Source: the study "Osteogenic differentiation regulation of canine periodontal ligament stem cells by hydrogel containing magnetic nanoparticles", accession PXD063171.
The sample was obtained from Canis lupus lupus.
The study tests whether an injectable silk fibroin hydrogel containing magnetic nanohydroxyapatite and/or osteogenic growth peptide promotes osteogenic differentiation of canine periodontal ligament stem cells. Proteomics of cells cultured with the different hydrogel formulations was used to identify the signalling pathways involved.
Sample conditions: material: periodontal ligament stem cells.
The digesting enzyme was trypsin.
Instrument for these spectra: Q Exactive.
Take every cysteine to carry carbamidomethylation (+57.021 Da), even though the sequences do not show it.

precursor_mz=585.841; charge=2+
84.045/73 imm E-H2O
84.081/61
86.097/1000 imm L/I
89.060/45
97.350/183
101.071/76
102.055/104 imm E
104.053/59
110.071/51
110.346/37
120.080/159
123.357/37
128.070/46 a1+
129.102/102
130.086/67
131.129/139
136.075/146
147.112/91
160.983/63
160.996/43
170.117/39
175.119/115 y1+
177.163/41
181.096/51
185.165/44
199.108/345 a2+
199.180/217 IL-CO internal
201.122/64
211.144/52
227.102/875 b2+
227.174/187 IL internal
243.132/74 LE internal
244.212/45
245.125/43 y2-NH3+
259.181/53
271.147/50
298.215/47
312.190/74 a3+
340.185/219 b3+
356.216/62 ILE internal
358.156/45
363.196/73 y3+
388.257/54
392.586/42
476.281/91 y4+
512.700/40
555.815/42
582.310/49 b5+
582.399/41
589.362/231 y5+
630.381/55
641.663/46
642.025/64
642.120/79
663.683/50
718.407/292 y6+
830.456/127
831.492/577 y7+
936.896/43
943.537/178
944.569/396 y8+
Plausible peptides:
  (+26.02)-EAILELITSR (90%)
Calculated mass: 1169.6656 Da
Share of listed intensity explained: 65%
Backbone bonds with an ion: 7 of 9
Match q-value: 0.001
Observed mass: 1169.667 Da